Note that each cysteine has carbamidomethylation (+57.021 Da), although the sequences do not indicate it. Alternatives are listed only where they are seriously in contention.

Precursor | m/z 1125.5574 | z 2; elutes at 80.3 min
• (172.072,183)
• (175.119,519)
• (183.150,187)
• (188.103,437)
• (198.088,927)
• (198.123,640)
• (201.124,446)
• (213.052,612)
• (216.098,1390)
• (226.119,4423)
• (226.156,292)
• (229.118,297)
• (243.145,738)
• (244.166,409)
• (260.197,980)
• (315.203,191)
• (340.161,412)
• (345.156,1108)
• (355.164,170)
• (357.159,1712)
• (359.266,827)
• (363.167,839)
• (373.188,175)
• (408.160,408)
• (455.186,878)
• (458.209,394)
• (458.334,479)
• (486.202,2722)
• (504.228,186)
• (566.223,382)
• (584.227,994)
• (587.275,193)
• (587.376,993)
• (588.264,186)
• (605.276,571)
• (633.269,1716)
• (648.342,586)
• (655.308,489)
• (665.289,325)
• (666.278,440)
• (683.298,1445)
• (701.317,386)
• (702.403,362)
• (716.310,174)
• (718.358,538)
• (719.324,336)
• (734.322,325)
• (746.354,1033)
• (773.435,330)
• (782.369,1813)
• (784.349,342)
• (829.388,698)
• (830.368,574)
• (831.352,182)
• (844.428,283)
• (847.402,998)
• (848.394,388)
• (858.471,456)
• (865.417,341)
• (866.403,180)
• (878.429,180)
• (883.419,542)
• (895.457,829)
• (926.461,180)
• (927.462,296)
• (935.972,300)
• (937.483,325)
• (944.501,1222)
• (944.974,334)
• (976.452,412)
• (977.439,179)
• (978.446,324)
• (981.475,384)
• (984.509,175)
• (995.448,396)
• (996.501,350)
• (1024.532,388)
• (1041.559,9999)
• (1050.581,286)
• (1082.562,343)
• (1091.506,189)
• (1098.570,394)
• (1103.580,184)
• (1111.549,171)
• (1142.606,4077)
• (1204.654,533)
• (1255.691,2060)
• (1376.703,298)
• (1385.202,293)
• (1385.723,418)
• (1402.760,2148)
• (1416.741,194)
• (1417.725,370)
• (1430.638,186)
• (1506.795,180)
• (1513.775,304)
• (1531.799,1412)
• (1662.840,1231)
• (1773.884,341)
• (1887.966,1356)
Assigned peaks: [(260.197, "y2"), (359.266, "y3"), (458.334, "y4"), (587.376, "y5"), (702.403, "y6"), (773.435, "y7"), (944.501, "y9"), (1041.559, "y10"), (1142.606, "y11"), (1255.691, "y12"), (1402.760, "y13"), (1531.799, "y14"), (1662.840, "y15"), (1887.966, "y17"), (216.098, "b2"), (363.167, "b3"), (719.324, "b6"), (1024.532, "y10-NH3"), (1385.723, "y13-NH3"), (1773.884, "y16-NH3"), (935.972, "y17-NH3²⁺"), (198.088, "b2-H2O"), (345.156, "b3-H2O"), (188.103, "a2"), (172.072, "internal GN"), (198.123, "internal PQ-CO"), (201.124, "internal EV-CO"), (226.119, "internal PQ"), (229.118, "internal EV"), (340.161, "internal PGNA"), (357.159, "internal PQM"), (373.188, "internal FPQ"), (408.160, "internal MEF"), (455.186, "internal PGNAD"), (486.202, "internal PQME"), (504.228, "internal FPQM"), (633.269, "internal PQMEF"), (746.354, "internal PQMEFL")]
ID: NTFPQMEFLTPGNADEVVLK
Confidence: 0.99
Modifications: none; Formula: C101H156N24O32S; Precursor error: -1.6 ppm; Matched intensity: 66%; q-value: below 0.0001; Residues the ladder does not order: N1-T2, P4-Q5, G12-N13, L19-K20

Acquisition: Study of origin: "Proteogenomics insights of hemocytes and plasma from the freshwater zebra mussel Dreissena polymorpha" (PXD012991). Biological source: Dreissena polymorpha. Enzymatic digestion was performed using trypsin. Instrument | Q Exactive.